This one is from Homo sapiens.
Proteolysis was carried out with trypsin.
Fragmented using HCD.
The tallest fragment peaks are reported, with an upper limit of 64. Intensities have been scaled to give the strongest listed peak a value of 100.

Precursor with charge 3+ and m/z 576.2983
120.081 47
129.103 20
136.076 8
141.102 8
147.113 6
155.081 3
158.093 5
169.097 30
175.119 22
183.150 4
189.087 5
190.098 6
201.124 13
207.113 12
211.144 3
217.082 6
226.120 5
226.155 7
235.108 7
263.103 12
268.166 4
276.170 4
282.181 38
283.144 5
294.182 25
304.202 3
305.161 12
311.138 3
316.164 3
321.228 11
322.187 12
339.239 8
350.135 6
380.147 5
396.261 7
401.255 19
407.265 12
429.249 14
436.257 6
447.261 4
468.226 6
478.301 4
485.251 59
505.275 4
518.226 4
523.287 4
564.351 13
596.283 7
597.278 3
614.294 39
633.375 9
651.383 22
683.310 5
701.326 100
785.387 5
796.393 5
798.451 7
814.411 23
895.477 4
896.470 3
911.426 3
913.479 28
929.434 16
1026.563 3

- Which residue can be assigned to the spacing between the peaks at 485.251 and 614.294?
  Gap 129.043: glutamate (E), residue mass 129.043.

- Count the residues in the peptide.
  15 residues in total.

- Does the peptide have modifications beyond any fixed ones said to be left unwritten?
  Reportable modification: yes; deamidation on N9.

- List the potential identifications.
  KPLGPASFN[Deamidated]LSEYFR - 99%

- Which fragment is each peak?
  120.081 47 imm(F)
129.103 20 n/a
136.076 8 imm(Y)
141.102 8 int(PA-CO)
147.113 6 n/a
155.081 3 int(GP)
158.093 5 y1-NH3
169.097 30 int(PA)
175.119 22 y1
183.150 4 int(PL-CO)
189.087 5 int(SE-CO)
190.098 6 n/a
201.124 13 int(LS)
207.113 12 int(SF-CO)
211.144 3 int(PL)
217.082 6 int(SE)
226.120 5 int(GPA)
226.155 7 b2
235.108 7 int(SF)
263.103 12 int(FN[Deamidated])
268.166 4 int(PLG)
276.170 4 n/a
282.181 38 n/a
283.144 5 int(YF-CO)
294.182 25 n/a
304.202 3 n/a
305.161 12 y2-NH3
311.138 3 int(YF)
316.164 3 n/a
321.228 11 b3-H2O
322.187 12 y2
339.239 8 b3
350.135 6 int(SFN[Deamidated])
380.147 5 int(SEY)
396.261 7 b4
401.255 19 n/a
407.265 12 n/a
429.249 14 n/a
436.257 6 int(PLGPA)
447.261 4 n/a
468.226 6 y3-NH3
478.301 4 n/a
485.251 59 y3
505.275 4 b10-NH3++
518.226 4 int(PASFN[Deamidated])
523.287 4 int(PLGPAS)
564.351 13 b6
596.283 7 y4-H2O
597.278 3 n/a
614.294 39 y4
633.375 9 b7-H2O
651.383 22 b7
683.310 5 y5-H2O
701.326 100 y5
785.387 5 n/a
796.393 5 y6-H2O
798.451 7 b8
814.411 23 y6
895.477 4 n/a
896.470 3 n/a
911.426 3 y7-H2O
913.479 28 b9
929.434 16 y7
1026.563 3 b10

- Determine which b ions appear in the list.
  b2, b3, b4, b6, b7, b8, b9 and b10.

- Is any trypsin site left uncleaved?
  The peptide contains none.